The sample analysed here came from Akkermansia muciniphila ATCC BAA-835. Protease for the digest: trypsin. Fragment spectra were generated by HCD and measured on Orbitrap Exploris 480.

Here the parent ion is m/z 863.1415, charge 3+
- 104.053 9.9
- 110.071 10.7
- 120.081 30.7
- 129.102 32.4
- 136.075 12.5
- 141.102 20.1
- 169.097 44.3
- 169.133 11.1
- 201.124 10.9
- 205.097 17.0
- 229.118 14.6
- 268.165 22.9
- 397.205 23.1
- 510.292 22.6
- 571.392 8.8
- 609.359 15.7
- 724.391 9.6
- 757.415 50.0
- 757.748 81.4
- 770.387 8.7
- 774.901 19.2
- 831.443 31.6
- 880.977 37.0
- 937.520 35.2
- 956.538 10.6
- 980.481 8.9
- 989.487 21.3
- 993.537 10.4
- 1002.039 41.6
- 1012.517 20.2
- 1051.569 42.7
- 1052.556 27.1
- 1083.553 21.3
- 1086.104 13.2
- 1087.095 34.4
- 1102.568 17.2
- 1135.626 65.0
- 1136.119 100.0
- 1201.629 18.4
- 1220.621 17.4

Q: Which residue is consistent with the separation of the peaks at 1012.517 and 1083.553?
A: The difference is 71.036, which corresponds to alanine (A), residue mass 71.037.

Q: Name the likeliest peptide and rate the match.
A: FGIPAVELVLTNLHAGGKFGQGAYK, confident, 99%

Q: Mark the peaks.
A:
110.071 → imm(H)
120.081 → imm(F)
129.102 → y1-H2O
136.075 → imm(Y)
141.102 → internal PA-CO
169.097 → internal PA
201.124 → internal VE-CO
205.097 → b2
229.118 → internal VE
268.165 → internal GIP
510.292 → internal PAVEL
609.359 → internal PAVELV
757.415 → y22+++
757.748 → y22+++ 13C
770.387 → y7
774.901 → y15++
831.443 → y16++
880.977 → y17++
937.520 → y18++
993.537 → y19-NH3++
1002.039 → y19++
1012.517 → y10
1051.569 → y20++
1083.553 → y11
1087.095 → y21++
1135.626 → y22++
1136.119 → y22++ 13C
1220.621 → y12